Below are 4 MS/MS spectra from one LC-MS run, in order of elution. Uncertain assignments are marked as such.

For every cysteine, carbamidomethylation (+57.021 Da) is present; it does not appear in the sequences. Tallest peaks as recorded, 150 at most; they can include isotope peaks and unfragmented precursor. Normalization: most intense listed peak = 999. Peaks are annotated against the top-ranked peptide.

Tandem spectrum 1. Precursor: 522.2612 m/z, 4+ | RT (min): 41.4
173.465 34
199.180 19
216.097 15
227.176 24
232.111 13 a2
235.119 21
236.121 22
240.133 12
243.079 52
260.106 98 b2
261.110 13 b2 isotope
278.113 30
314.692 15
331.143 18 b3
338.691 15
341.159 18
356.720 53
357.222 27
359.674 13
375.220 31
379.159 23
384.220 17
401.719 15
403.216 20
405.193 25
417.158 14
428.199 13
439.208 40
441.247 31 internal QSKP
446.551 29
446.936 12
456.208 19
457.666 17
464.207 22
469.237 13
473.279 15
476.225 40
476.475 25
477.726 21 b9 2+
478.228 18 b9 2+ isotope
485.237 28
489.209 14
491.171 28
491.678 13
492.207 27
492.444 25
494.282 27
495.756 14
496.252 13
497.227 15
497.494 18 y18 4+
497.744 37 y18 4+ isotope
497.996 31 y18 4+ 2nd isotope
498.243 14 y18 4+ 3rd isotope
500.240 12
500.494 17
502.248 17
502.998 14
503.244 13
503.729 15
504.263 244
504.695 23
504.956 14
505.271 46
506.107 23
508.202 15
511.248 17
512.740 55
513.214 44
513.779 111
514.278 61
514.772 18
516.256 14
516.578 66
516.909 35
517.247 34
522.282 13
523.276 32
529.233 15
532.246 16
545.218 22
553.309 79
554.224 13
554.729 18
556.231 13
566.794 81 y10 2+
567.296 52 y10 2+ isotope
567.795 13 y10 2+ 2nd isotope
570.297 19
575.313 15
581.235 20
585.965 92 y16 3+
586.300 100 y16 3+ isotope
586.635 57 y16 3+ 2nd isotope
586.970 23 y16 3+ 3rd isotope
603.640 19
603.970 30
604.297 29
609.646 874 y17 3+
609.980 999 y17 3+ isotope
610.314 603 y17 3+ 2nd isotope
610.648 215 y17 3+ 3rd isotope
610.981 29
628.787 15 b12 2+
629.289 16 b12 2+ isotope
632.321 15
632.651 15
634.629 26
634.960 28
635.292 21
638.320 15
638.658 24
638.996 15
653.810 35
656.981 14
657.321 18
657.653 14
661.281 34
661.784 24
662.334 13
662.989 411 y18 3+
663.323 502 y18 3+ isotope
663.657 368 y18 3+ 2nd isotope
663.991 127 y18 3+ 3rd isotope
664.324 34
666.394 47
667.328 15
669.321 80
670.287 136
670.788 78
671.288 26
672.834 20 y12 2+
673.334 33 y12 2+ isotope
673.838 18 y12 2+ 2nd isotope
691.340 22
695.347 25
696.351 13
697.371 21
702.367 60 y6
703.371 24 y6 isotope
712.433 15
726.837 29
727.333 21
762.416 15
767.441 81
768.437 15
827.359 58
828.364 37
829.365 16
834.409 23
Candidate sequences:
  VCAGRPTPDSQSKPS[Formyl]ETLK [20%]
  VCAGRPTPDSQSKPSET[Formyl]LK [15%]

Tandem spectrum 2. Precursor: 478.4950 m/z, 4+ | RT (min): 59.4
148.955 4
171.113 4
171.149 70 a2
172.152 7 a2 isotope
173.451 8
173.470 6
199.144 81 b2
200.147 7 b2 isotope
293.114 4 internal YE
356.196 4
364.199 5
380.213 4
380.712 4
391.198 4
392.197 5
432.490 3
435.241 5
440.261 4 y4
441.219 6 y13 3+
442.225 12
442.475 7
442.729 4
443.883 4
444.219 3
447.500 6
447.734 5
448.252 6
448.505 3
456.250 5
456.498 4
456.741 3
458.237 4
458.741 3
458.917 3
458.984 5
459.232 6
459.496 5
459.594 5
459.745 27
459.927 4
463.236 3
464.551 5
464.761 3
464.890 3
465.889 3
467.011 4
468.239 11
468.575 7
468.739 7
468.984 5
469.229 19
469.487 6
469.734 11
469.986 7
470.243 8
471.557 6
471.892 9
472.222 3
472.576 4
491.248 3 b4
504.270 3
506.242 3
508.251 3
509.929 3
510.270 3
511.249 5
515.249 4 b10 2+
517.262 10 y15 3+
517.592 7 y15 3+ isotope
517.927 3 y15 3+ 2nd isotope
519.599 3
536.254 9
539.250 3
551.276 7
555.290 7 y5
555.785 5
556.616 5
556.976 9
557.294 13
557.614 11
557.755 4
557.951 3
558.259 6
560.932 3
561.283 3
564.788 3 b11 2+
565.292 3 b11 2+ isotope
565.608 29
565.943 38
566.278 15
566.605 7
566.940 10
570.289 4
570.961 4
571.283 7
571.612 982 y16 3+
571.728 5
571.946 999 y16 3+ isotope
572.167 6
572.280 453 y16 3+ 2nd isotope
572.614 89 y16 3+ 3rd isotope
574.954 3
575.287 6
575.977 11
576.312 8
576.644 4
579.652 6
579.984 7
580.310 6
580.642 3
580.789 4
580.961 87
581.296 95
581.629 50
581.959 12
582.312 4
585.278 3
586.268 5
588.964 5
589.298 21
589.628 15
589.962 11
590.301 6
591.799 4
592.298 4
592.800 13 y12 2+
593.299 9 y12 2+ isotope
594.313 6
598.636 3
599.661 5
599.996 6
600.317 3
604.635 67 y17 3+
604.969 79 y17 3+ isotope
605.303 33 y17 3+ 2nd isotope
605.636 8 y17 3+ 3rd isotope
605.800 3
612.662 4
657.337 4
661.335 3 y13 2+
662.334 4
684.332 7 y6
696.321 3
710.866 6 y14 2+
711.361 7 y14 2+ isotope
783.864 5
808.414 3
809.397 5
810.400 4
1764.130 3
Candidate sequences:
  VVYEVHSGGTVVEN[Deamidated]GVHK [45%]

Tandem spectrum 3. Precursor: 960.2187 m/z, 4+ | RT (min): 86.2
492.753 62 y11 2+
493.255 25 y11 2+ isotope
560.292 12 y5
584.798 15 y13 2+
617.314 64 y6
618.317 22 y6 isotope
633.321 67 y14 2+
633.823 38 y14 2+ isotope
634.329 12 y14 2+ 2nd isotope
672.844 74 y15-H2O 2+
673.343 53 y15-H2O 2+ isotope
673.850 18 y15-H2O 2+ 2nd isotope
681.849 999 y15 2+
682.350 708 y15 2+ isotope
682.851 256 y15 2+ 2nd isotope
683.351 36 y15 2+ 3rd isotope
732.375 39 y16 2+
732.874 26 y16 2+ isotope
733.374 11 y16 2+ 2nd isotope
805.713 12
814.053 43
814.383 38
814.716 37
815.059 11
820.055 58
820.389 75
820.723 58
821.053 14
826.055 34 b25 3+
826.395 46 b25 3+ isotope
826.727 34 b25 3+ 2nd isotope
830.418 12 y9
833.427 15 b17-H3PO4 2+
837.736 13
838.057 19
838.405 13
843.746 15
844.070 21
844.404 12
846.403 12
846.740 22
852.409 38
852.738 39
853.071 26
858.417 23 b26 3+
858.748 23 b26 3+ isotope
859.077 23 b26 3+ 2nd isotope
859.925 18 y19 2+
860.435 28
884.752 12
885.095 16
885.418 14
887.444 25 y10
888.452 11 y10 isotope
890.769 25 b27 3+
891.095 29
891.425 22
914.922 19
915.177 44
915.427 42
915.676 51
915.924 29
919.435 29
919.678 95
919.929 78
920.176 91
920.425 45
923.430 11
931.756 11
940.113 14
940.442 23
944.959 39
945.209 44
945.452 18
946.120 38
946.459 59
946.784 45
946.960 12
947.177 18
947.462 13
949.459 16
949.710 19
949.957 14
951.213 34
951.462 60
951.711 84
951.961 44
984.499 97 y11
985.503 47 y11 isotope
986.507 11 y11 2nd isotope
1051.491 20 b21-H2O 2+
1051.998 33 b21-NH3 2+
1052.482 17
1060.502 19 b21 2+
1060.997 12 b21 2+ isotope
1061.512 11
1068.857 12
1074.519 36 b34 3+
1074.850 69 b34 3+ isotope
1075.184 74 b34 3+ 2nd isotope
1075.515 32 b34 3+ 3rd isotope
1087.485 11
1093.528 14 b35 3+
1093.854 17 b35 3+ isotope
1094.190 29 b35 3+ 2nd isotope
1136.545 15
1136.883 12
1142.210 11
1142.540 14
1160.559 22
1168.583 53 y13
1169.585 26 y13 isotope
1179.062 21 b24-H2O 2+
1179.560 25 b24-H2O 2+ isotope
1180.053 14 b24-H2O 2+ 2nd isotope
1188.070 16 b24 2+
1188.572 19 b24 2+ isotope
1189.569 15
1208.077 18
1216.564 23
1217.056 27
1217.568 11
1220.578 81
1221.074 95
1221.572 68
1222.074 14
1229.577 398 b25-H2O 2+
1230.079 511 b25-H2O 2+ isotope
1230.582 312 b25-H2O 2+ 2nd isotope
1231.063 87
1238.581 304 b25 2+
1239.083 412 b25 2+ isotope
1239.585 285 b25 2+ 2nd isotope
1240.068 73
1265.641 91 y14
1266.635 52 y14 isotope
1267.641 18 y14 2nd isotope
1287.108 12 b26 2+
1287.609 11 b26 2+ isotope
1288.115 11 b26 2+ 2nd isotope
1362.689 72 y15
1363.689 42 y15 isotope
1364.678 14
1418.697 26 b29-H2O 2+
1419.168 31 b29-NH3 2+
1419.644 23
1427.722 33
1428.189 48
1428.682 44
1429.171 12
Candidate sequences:
  SSGGT[Phospho]PLHSPLHTPRASPTGTPGTTPPPSPGGGVGGAAWR [25%]
  SSGGTPLHS[Phospho]PLHTPRASPTGTPGTTPPPSPGGGVGGAAWR [25%]
  SSGGTPLHSPLHTPRAS[Phospho]PTGTPGTTPPPSPGGGVGGAAWR [15%]
  SSGGTPLHSPLHT[Phospho]PRASPTGTPGTTPPPSPGGGVGGAAWR [10%]

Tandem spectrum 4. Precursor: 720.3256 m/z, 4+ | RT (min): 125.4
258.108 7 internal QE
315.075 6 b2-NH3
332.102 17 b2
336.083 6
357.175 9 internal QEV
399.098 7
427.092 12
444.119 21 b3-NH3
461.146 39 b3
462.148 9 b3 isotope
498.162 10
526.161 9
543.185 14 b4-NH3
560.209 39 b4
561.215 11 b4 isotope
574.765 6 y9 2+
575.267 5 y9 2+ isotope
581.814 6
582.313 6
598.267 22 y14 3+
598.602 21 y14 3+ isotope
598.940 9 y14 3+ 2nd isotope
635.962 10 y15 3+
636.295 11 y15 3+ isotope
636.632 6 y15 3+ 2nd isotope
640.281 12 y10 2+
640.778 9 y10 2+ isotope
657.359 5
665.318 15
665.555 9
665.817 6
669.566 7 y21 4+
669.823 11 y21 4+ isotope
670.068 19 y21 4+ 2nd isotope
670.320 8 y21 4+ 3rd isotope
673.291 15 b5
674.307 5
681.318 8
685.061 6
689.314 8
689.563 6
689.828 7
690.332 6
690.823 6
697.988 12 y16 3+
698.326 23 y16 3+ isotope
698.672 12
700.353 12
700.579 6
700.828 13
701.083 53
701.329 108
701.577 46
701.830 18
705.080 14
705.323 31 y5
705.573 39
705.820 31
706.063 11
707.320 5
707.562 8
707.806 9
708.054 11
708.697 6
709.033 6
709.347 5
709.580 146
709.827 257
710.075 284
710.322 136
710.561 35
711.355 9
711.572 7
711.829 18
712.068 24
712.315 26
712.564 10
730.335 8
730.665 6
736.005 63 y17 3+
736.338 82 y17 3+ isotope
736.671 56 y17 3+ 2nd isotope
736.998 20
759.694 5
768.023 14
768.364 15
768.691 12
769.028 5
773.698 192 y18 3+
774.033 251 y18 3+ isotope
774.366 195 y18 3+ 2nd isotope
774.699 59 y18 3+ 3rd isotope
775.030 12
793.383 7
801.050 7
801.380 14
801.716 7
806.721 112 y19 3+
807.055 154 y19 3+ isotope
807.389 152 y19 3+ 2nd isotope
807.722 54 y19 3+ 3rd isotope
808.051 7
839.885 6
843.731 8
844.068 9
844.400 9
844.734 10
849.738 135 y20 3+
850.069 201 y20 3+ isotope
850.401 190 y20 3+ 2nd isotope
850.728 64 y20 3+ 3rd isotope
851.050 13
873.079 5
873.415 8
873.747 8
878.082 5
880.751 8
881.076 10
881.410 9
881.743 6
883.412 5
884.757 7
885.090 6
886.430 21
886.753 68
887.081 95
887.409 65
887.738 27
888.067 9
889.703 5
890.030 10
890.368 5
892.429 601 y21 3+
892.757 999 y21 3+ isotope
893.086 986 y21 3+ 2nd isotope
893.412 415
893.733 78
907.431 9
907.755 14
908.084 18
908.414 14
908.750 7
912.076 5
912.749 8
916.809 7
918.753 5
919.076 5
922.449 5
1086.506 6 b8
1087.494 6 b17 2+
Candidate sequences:
  [Carbamyl]-CQEVINWLDRNQMAEKDEYEHK [70%]

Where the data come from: Organism of origin: Mus musculus. Cross-linking mass spectrometry with the MS-cleavable cross-linker DSSO was used to map protein-protein interactions and complex architecture in synaptosome and microsome fractions from mouse hippocampus and cerebellum. Each preparation was fractionated by strong cation exchange and the later, higher-charged fractions were analysed by LC-MS. Cleaved with trypsin. The measurements used LTQ Orbitrap Elite as the mass spectrometer and CID for fragmentation.